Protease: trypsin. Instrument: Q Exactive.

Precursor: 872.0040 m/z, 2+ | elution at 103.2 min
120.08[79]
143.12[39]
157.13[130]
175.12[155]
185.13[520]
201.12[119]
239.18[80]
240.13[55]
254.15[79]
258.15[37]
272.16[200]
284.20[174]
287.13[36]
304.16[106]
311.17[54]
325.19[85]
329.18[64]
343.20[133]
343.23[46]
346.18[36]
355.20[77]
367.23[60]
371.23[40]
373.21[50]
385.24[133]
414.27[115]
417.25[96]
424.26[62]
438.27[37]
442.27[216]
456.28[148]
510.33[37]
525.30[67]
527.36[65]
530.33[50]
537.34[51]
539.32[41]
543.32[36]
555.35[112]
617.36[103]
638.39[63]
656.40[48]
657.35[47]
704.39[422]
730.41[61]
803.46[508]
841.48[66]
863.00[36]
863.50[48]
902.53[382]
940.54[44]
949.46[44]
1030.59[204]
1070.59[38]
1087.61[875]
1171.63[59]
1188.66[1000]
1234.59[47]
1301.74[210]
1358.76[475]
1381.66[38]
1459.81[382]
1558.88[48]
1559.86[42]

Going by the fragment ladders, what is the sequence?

For precursor m/z 872.0040 and charge 2+: neutral mass 1741.993 Da.

y series from the C-terminal end, starting value H2O + H+ (19.018):
y1 175.12: +156.10 = R
y2 304.16: +129.04 = E
y3 417.25: +113.09 = L/I
y4 530.33: +113.08 = L/I
y5 617.36: +87.03 = S
y6 704.39: +87.03 = S
y7 803.46: +99.07 = V
y8 902.53: +99.07 = V
y9 1030.59: +128.06 = Q
y10 1087.61: +57.02 = G
y11 1188.66: +101.05 = T
y12 1301.74: +113.08 = L/I
y13 1358.76: +57.02 = G
y14 1459.81: +101.05 = T
y15 1558.88: +99.07 = V
Taking the last y ion from MH+ leaves 184.12 = maybe A + L/I; order not shown

b fragments, read from the N-terminus, starting with one proton (1.007):
b2 185.13: +184.12 = maybe A + L/I; order not shown
b3 284.20: +99.07 = V
b4 385.24: +101.04 = T
b5 442.27: +57.03 = G
b6 555.35: +113.08 = L/I
b7 656.40: +101.05 = T
b9 841.48: +185.08 = maybe A + N, or G + Q; order not shown
b10 940.54: +99.06 = V

What the steps support is <gap 184.12>VTGLTGQVVSSLLER; they leave the rest open. I and L are not distinguished.

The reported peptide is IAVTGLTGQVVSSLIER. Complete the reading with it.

The gap of 184.12 is IA, calculated 184.121.
Total: 1741.994 Da calculated, 1741.993 Da from the precursor.

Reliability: 99%
Identified fragments:
| m/z | ion |
|---|---|
| 157.13 | a2 |
| 175.12 | y1 |
| 185.13 | b2 |
| 201.12 | int. VT |
| 240.13 | int. VTG-H2O |
| 254.15 | int. AVT-H2O |
| 258.15 | int. VTG |
| 272.16 | int. AVT |
| 284.20 | b3 |
| 287.13 | y2-NH3 |
| 304.16 | y2 |
| 329.18 | int. AVTG |
| 367.23 | b4-H2O |
| 371.23 | int. VTGL |
| 373.21 | int. TGLT |
| 385.24 | b4 |
| 414.27 | a5 |
| 417.25 | y3 |
| 424.26 | b5-H2O |
| 442.27 | b5 |
| 527.36 | a6 |
| 530.33 | y4 |
| 537.34 | b6-H2O |
| 555.35 | b6 |
| 617.36 | y5 |
| 638.39 | b7-H2O |
| 656.40 | b7 |
| 704.39 | y6 |
| 730.41 | y14++ |
| 803.46 | y7 |
| 841.48 | b9 |
| 863.00 | precursor-H2O++ |
| 863.50 | precursor-H2O++ isotope |
| 902.53 | y8 |
| 940.54 | b10 |
| 1030.59 | y9 |
| 1070.59 | y10-NH3 |
| 1087.61 | y10 |
| 1171.63 | y11-NH3 |
| 1188.66 | y11 |
| 1301.74 | y12 |
| 1358.76 | y13 |
| 1459.81 | y14 |
| 1558.88 | y15 |